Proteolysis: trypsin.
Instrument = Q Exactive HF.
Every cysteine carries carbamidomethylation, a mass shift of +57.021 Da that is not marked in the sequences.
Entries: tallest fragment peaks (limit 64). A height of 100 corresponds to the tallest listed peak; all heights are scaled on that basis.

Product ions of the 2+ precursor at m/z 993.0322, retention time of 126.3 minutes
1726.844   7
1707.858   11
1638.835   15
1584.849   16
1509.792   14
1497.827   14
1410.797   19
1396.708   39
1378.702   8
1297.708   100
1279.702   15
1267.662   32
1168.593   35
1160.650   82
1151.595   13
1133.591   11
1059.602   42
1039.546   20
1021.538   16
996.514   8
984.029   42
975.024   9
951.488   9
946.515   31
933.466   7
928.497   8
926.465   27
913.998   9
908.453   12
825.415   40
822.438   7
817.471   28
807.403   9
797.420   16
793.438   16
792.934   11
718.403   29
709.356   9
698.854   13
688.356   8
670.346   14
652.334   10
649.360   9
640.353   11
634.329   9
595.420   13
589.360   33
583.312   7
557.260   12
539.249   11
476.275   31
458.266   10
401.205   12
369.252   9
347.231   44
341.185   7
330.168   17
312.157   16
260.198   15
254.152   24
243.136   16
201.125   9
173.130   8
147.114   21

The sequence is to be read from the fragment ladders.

Neutral precursor mass: 1984.050 Da, from m/z 993.0322 at charge 2+.

Series: y; read from: C-terminus; start: water plus a proton (19.018):
y1 147.114: +128.096 = K
y2 260.198: +113.084 = L/I
y3 347.231: +87.033 = S
y4 476.275: +129.044 = E
y5 589.360: +113.085 = L/I
y6 718.403: +129.043 = E
y7 817.471: +99.068 = V
y8 946.515: +129.044 = E
y9 1059.602: +113.087 = L/I
y10 1160.650: +101.048 = T
y11 1297.708: +137.058 = H
y12 1410.797: +113.089 = L/I
y13 1497.827: +87.030 = S
y14 1584.849: +87.022 = S
From the final y ion to the full peptide (MH+): 400.21 = a gap that this step does not resolve

Stepping through the b ions from the N-terminus, beginning from a proton (1.007):
b? 401.205: +400.198 = a gap that this step does not resolve
b? 688.356: +287.151 = a gap (could be M + R, in either order)
b? 825.415: +137.059 = H
b? 926.465: +101.050 = T
b? 1039.546: +113.081 = L/I
b? 1168.593: +129.047 = E
b? 1267.662: +99.069 = V
b? 1396.708: +129.046 = E
b? 1509.792: +113.084 = L/I
b? 1638.835: +129.043 = E
(MH+ - H2O) less the final b ion: 328.21 = a gap that this step does not resolve

Combined: [400.198]SSLHTLEVELESLK. These steps give only the mass of each gap. L stands for leucine or isoleucine, which have the same mass.

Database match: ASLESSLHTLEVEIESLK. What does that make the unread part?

- ASLE: calculated 400.196, observed 400.198
The whole peptide comes to 1984.036 Da, against 1984.050 measured.

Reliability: high
Peaks accounted for:
147.114,y1
173.130,internal SL-CO
201.125,internal SL
243.136,internal LE
254.152,b3-H2O
260.198,y2
312.157,internal SLE-H2O
330.168,internal SLE
347.231,y3
401.205,b4
458.266,y4-H2O
476.275,y4
557.260,b6-H2O
589.360,y5
634.329,b12++
640.353,y11-H2O++
649.360,y11++
670.346,b7-H2O
688.356,b7
698.854,b13++
718.403,y6
792.934,y14++
793.438,y14++ iso1
797.420,a8
807.403,b8-H2O
817.471,y7
825.415,b8
908.453,b9-H2O
913.998,y16++
926.465,b9
928.497,y8-H2O
946.515,y8
984.029,prec-H2O++
1021.538,b10-H2O
1039.546,b10
1059.602,y9
1160.650,y10
1168.593,b11
1267.662,b12
1279.702,y11-H2O
1297.708,y11
1378.702,b13-H2O
1396.708,b13
1410.797,y12
1497.827,y13
1509.792,b14
1584.849,y14
1638.835,b15
1707.858,b16-H2O